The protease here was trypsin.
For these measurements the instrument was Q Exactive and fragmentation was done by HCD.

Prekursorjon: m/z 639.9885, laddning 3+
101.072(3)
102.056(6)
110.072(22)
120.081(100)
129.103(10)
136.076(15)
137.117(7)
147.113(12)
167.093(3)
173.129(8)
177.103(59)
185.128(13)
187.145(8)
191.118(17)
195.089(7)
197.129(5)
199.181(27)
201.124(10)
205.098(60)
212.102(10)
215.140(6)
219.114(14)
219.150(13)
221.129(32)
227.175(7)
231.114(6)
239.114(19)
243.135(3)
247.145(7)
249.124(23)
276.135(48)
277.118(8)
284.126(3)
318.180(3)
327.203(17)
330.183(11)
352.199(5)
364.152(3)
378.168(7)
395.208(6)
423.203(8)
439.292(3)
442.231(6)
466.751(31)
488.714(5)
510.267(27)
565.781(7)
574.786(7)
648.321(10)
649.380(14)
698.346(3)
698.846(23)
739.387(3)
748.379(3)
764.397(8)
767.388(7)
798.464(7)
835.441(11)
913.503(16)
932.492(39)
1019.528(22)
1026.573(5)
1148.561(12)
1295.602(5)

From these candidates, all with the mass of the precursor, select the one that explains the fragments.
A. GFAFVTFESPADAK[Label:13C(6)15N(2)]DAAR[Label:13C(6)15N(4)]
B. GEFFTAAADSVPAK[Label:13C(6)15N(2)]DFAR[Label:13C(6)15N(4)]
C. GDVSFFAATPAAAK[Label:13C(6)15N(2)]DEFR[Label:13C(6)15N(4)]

Option A. Ion types: b and y; matched: 18 for A, 1 for B and 1 for C.

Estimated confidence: near certain
Fragment assignments:
102.056	imm E
120.081	imm F
173.129	VT-28 internal
177.103	a_2
185.128	y_1
191.118	FA-28 internal
201.124	VT internal
205.098	b_2
219.114	FA internal
219.150	FV-28 internal
221.129	TF-28 internal
231.114	TF-18 internal
247.145	FV internal
249.124	TF internal
276.135	b_3
277.118	FE internal
284.126	PAD internal
318.180	AFV internal
327.203	y_3
364.152	FES internal
378.168	TFE internal
395.208	a_4
423.203	b_4
442.231	y_4
466.751	y_9^2
510.267	y_10^2
565.781	y_11-18^2
574.786	y_11^2
648.321	y_12^2
649.380	y_6
698.846	y_13^2
748.379	y_14^2
764.397	y_7
835.441	y_8
932.492	y_9
1019.528	y_10
1148.561	y_11